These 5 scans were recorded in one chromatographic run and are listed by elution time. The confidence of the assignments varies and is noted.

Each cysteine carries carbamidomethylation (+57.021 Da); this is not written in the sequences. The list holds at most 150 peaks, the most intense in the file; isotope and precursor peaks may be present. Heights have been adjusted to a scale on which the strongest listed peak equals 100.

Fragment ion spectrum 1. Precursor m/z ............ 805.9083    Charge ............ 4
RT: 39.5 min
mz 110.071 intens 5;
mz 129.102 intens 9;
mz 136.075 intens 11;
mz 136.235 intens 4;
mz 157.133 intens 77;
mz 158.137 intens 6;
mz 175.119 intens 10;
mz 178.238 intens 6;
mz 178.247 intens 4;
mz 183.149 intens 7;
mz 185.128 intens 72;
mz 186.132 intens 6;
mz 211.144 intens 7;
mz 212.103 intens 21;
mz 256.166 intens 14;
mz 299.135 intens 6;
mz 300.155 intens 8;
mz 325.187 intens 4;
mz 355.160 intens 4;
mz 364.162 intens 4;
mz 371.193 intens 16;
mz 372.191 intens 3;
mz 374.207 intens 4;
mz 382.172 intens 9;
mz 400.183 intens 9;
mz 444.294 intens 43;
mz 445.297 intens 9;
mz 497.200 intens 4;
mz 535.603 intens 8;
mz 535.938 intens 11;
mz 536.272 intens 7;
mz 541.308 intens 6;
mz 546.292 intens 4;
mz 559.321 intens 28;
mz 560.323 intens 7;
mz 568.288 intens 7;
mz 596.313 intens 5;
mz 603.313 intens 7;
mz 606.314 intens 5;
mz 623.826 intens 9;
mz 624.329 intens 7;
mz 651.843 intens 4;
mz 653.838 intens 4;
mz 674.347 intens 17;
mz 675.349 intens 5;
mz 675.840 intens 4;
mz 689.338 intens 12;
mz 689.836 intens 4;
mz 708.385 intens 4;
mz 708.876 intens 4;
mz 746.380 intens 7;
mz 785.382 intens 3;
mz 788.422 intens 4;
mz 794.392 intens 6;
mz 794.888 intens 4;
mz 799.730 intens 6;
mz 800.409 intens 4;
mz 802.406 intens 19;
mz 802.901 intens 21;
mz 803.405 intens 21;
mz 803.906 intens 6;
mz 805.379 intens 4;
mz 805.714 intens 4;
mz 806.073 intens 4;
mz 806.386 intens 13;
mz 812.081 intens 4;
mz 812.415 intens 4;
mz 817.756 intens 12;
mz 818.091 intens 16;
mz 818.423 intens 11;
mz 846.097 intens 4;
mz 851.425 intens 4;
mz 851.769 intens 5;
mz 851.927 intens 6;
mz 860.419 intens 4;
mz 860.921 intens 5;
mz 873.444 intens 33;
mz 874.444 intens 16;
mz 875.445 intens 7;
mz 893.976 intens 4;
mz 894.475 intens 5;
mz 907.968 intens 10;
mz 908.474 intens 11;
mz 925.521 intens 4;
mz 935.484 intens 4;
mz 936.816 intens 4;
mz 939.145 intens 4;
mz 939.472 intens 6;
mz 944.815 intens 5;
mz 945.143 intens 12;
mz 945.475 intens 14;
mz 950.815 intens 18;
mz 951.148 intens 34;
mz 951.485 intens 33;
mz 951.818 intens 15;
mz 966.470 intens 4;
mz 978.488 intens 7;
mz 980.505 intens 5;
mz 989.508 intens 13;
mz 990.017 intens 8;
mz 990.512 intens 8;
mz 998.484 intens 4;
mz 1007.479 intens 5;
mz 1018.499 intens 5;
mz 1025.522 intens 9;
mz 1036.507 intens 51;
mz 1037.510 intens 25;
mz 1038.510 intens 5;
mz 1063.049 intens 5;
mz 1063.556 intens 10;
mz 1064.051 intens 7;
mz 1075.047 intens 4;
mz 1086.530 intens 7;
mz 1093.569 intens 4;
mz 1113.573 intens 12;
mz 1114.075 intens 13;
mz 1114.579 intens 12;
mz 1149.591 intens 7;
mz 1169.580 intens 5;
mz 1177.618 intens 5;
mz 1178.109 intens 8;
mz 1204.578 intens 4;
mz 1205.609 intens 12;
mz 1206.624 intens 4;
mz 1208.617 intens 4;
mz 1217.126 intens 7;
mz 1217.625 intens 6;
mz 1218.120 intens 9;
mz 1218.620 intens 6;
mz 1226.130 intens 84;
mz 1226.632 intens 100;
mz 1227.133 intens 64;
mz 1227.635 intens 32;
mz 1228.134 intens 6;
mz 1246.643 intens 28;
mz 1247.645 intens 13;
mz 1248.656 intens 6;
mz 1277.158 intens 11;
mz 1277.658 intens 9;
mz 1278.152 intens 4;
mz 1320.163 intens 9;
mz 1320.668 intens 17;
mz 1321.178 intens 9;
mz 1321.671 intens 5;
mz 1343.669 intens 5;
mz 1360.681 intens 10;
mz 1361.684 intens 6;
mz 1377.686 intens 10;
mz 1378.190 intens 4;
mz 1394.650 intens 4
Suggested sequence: ALADPNSTPQTFGRPGHINPLYAQDN(deam)GVLR
Certainty: 0.99
Calculated monoisotopic mass: 3219.6061 Da
Error: -0.6 ppm
Residues whose order the peaks leave open: A1-L2, P5-N6, S7-T8, P9-Q10, G13-I18, G27-L29
Fragment annotation: 1226.632 -> y22(2+) 13C | 1226.130 -> y22(2+) | 157.133 -> a2 | 185.128 -> b2 | 1227.133 -> y22(2+) 13C2 | 1036.507 -> y9 | 444.294 -> y4 | 951.148 -> y26(3+) 13C | 951.485 -> y26(3+) 13C2 | 873.444 -> y8 | 1227.635 -> y22(2+) 13C3 | 1246.643 -> y11 | 559.321 -> y5 | 1037.510 -> y9 13C | 212.103 -> internal PN | 802.406 -> y7 | 950.815 -> y26(3+) | 1320.668 -> y24(2+) 13C | 674.347 -> y6 | 874.444 -> y8 13C | 371.193 -> b4 | 818.091 -> y22(3+) 13C | 951.818 -> y26(3+) 13C3 | 256.166 -> b3 | 1247.645 -> y11 13C | 989.508 -> y18(2+) | 1114.075 -> y20(2+) 13C | 817.756 -> y22(3+) | 1114.579 -> y20(2+) 13C2 | 1113.573 -> y20(2+) | 136.075 -> immonium Y | 818.423 -> y22(3+) 13C2 | 1063.556 -> y19(2+) 13C | 175.119 -> y1 | 1360.681 -> y12 | 623.826 -> y11(2+) | 1321.178 -> y24(2+) 13C2 | 445.297 -> y4 13C | 400.183 -> internal PNST | 1218.120 -> y22-H2O(2+) 13C2 | 1320.163 -> y24(2+) | 990.017 -> y18(2+) 13C | 300.155 -> internal LAD | 990.512 -> y18(2+) 13C2 | 1064.051 -> y19(2+) 13C2 | 211.144 -> internal PL | 875.445 -> y8 13C2 | 560.323 -> y5 13C | 183.149 -> internal PL-CO | 624.329 -> y11(2+) 13C | 1217.126 -> y22-H2O(2+) | 1149.591 -> y10 | 1361.684 -> y12 13C | 186.132 -> b2 13C | 158.137 -> a2 13C | 1218.620 -> y22-H2O(2+) 13C3 | 1217.625 -> y22-H2O(2+) 13C | 1248.656 -> y11 13C2 | 299.135 -> internal PNS | 1063.049 -> y19(2+) | 1038.510 -> y9 13C2 | 675.349 -> y6 13C | 1343.669 -> y12-NH3 | 1321.671 -> y24(2+) 13C3 | 110.071 -> immonium H | 1018.499 -> y9-H2O | 980.505 -> y18-H2O(2+) | 325.187 -> internal INP | 374.207 -> internal PLY | 785.382 -> y7-NH3

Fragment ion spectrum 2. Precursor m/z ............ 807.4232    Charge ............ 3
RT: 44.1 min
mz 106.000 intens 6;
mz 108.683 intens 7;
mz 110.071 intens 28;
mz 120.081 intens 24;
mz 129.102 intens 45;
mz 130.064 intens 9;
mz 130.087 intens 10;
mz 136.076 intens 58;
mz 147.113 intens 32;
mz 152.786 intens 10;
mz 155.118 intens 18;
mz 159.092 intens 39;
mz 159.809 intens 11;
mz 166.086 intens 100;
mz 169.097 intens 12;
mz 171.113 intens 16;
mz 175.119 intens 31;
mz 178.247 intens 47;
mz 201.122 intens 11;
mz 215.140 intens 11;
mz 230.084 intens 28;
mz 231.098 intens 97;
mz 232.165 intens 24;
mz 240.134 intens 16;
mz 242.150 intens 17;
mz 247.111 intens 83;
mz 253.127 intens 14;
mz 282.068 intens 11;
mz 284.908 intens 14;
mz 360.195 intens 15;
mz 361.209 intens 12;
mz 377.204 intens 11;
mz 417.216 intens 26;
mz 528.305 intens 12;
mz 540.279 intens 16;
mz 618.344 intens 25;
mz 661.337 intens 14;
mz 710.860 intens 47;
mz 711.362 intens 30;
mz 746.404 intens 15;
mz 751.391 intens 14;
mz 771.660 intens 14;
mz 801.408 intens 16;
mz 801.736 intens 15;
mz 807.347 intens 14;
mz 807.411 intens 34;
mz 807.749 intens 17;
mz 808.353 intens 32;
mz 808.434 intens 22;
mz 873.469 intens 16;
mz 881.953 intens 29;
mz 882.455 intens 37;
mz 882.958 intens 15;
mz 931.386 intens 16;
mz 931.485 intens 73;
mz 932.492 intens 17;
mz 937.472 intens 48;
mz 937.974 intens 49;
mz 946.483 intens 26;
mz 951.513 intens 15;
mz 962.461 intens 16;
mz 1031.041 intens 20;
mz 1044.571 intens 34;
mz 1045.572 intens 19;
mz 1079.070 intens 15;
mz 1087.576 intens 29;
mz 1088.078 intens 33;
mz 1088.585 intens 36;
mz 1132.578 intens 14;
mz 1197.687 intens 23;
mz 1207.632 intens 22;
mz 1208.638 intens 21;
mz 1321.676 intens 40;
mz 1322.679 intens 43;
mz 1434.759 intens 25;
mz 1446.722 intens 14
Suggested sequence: VM(ox)LGIQGGDVLNYINAQKE(me)E(me)GK
Certainty: 0.85
Competing matches: another sequence or form (confidence 0.15)
Calculated monoisotopic mass: 2419.2417 Da
Error: +2.5 ppm
Residues whose order the peaks leave open: V1-M2, I5-Q6, G7-V10, N15-A16, K18-G21
Fragment annotation: 247.111 -> b2 | 931.485 -> y8 | 136.076 -> immonium Y | 937.974 -> y17-NH3(2+) 13C | 937.472 -> y17-NH3(2+) | 129.102 -> y1-H2O | 1322.679 -> y11 13C | 1321.676 -> y11 | 882.455 -> y16(2+) 13C | 1088.585 -> y20(2+) 13C2 | 1044.571 -> y9 | 1088.078 -> y20(2+) 13C | 147.113 -> y1 | 881.953 -> y16(2+) | 1087.576 -> y20(2+) | 417.216 -> b4 | 618.344 -> y5 | 1434.759 -> y12 | 1207.632 -> y10 | 1208.638 -> y10 13C | 1031.041 -> y19(2+) | 1045.572 -> y9 13C | 932.492 -> y8 13C | 746.404 -> y6 | 882.958 -> y16(2+) 13C2 | 1079.070 -> y20-NH3(2+) | 360.195 -> b3 | 661.337 -> y11(2+) | 130.087 -> y1-NH3

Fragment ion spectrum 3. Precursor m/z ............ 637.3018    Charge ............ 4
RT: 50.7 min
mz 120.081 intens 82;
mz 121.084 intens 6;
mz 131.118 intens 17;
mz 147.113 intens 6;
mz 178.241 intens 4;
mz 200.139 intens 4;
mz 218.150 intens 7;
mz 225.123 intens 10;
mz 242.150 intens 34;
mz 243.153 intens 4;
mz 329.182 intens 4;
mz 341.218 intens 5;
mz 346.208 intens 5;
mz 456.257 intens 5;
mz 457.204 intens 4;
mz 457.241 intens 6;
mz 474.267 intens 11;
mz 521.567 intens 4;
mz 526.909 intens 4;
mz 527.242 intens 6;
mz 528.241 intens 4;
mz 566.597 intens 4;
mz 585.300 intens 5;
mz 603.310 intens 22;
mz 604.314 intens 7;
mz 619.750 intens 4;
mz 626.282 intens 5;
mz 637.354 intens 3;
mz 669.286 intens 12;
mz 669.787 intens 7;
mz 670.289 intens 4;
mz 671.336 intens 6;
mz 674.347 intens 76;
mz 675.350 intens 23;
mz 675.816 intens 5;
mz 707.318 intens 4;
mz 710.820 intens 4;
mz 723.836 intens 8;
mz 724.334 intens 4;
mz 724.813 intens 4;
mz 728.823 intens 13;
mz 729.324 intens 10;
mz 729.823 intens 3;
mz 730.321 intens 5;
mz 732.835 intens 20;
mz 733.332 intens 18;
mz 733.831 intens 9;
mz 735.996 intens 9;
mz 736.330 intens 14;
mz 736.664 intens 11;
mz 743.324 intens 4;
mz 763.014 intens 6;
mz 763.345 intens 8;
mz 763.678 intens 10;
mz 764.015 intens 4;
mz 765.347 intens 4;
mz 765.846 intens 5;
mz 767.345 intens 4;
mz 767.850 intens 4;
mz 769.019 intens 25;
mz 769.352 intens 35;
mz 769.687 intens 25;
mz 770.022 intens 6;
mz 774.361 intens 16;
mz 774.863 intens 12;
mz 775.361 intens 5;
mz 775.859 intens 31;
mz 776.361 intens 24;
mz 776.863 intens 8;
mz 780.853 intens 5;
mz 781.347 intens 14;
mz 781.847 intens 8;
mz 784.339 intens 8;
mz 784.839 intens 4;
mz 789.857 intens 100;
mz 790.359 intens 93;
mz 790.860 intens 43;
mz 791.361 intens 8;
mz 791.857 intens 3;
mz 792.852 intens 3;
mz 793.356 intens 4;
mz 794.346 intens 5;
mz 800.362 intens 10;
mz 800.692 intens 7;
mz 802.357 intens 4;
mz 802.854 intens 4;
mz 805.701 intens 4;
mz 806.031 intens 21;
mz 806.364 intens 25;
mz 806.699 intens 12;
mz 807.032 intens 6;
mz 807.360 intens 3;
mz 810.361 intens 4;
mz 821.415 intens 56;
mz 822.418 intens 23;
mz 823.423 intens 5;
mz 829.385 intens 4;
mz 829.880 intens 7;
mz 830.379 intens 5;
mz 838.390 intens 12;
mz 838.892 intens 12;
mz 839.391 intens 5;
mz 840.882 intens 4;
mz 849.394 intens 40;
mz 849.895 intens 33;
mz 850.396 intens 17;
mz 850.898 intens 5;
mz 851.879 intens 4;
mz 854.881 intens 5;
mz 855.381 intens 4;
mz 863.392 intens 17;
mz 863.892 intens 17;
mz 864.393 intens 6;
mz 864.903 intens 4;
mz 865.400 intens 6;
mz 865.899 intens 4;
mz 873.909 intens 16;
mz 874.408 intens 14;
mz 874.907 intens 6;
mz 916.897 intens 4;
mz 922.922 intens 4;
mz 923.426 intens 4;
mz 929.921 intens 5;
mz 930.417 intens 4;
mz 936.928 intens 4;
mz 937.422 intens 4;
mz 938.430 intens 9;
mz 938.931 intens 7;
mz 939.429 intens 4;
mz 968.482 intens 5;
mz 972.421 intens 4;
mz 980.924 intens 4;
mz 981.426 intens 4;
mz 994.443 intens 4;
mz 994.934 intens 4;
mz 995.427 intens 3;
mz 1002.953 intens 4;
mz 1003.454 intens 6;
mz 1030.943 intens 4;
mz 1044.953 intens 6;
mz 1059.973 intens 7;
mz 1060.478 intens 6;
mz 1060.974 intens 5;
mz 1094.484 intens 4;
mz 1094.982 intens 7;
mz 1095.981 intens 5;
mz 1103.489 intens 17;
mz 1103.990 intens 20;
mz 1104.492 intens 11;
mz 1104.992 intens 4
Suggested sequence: no confident match

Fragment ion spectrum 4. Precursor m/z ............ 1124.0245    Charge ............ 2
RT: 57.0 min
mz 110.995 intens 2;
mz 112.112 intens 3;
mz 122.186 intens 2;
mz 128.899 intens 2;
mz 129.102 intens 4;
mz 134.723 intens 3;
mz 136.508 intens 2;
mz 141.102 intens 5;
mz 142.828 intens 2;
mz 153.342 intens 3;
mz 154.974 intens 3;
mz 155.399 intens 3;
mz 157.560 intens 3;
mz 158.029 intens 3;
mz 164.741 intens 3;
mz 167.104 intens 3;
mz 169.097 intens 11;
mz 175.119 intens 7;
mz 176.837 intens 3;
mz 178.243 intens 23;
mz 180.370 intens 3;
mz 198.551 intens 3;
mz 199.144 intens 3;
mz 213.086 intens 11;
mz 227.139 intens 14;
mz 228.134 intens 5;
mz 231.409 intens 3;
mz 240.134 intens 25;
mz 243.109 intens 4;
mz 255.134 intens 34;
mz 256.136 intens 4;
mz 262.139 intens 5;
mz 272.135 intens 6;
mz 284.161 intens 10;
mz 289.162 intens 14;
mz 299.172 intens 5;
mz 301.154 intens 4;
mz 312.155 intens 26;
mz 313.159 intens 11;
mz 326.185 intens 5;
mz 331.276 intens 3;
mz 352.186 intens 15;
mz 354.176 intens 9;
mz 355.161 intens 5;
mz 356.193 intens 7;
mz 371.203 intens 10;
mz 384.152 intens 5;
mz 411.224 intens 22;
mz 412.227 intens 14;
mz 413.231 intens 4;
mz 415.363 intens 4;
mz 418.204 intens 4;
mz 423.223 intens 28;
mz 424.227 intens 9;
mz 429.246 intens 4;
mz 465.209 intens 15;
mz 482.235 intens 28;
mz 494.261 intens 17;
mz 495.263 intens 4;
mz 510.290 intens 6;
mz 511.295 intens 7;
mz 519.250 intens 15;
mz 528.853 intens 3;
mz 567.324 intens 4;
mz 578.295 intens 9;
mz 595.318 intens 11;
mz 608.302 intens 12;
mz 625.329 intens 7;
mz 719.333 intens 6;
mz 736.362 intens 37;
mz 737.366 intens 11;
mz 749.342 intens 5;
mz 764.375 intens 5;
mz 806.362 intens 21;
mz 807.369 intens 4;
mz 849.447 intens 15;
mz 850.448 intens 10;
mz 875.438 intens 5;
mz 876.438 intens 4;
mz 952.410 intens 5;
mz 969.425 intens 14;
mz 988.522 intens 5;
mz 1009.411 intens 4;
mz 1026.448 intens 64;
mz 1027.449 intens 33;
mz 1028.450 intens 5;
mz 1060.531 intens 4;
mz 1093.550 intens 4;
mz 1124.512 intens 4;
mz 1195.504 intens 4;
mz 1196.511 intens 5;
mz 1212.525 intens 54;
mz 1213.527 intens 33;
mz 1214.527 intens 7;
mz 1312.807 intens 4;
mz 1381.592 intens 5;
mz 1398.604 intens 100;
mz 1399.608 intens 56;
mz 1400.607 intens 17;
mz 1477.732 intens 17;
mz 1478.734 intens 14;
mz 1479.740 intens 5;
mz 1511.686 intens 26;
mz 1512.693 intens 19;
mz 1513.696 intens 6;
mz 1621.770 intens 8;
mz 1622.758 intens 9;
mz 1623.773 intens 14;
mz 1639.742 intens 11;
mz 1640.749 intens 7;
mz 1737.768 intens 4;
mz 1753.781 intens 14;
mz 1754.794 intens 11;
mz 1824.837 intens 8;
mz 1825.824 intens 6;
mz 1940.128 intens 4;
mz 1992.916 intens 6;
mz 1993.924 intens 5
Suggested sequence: (+26)-IDPAANQIWWGYGTETENR
Certainty: 0.90
Calculated monoisotopic mass: 2246.0392 Da
Error: -2.1 ppm
Residues whose order the peaks leave open: I1-D2, T14-E15
Fragment annotation: 1398.604 -> y11 | 1026.448 -> y9 | 1399.608 -> y11 13C | 1212.525 -> y10 | 736.362 -> b7 | 255.134 -> b2 | 1027.449 -> y9 13C | 1213.527 -> y10 13C | 482.235 -> internal PAANQ | 423.223 -> b4 | 1511.686 -> y12 | 240.134 -> internal PAA | 806.362 -> y7 | 1512.693 -> y12 13C | 494.261 -> b5 | 1400.607 -> y11 13C2 | 849.447 -> b8 | 519.250 -> y4 | 352.186 -> b3 | 969.425 -> y8 | 227.139 -> a2 | 1753.781 -> y14 | 289.162 -> y2 | 608.302 -> b6 | 595.318 -> internal PAANQI | 169.097 -> internal PA | 737.366 -> b7 13C | 1754.794 -> y14 13C | 213.086 -> internal DP | 1639.742 -> y13 | 850.448 -> b8 13C | 424.227 -> b4 13C | 354.176 -> internal PAAN | 1824.837 -> y15 | 1214.527 -> y10 13C2 | 1640.749 -> y13 13C | 356.193 -> internal NQI | 175.119 -> y1 | 1513.696 -> y12 13C2 | 272.135 -> y2-NH3 | 719.333 -> b7-NH3 | 1992.916 -> y17 | 1993.924 -> y17 13C | 1196.511 -> y10-NH3 13C | 1028.450 -> y9 13C2 | 749.342 -> y6 | 141.102 -> internal PA-CO | 355.161 -> internal DPAA | 1009.411 -> y9-NH3 | 495.263 -> b5 13C | 418.204 -> y3 | 807.369 -> y7 13C | 1195.504 -> y10-NH3 | 256.136 -> b2 13C | 243.109 -> internal NQ | 112.112 -> a1

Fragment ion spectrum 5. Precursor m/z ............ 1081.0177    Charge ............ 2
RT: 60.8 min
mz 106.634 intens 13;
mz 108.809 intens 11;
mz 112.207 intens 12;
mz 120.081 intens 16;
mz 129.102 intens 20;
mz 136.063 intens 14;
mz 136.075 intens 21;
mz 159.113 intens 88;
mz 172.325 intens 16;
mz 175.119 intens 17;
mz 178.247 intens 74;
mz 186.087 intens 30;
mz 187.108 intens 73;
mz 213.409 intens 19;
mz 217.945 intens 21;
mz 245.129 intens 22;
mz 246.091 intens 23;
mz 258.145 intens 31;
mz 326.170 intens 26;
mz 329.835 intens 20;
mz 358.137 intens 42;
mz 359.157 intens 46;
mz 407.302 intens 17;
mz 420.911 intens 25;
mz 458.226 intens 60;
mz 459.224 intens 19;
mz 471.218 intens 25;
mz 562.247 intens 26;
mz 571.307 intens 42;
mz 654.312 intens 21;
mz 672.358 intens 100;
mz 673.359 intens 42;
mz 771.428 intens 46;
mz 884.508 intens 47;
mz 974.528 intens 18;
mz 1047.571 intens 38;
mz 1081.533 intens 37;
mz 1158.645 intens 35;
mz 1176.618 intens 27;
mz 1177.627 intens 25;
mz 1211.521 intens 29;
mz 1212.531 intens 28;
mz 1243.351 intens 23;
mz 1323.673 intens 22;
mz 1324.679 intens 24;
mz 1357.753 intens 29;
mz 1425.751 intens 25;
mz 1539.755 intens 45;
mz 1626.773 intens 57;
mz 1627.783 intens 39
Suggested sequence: SVANYSDTFEYLVTLVN(-nh3)DK
Certainty: 0.75
Competing matches: another sequence or form (confidence 0.25)
Fragment annotation: 672.358 -> y6 | 159.113 -> a2 | 187.108 -> b2 | 458.226 -> y4 | 1626.773 -> y14 | 884.508 -> y8 | 359.157 -> y3 | 771.428 -> y7 | 1539.755 -> y13 | 571.307 -> y5 | 673.359 -> y6 13C | 1627.783 -> y14 13C | 1047.571 -> y9 | 258.145 -> b3 | 186.087 -> internal AN | 1176.618 -> y10 | 1177.627 -> y10 13C | 1324.679 -> y11 13C | 1323.673 -> y11 | 136.075 -> immonium Y | 129.102 -> y1-H2O | 120.081 -> immonium F

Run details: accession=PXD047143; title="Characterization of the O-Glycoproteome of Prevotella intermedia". The material is from Prevotella intermedia ATCC 25611 = DSM 20706. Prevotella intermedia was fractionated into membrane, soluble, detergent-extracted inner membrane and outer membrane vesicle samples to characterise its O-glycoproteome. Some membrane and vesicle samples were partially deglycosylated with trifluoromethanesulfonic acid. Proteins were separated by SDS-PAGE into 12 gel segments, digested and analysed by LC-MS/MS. Recorded for this sample: strain: ATCC 25611. Peptides were generated by digestion with trypsin. Spectra from Orbitrap Fusion Lumos, fragmentation method HCD.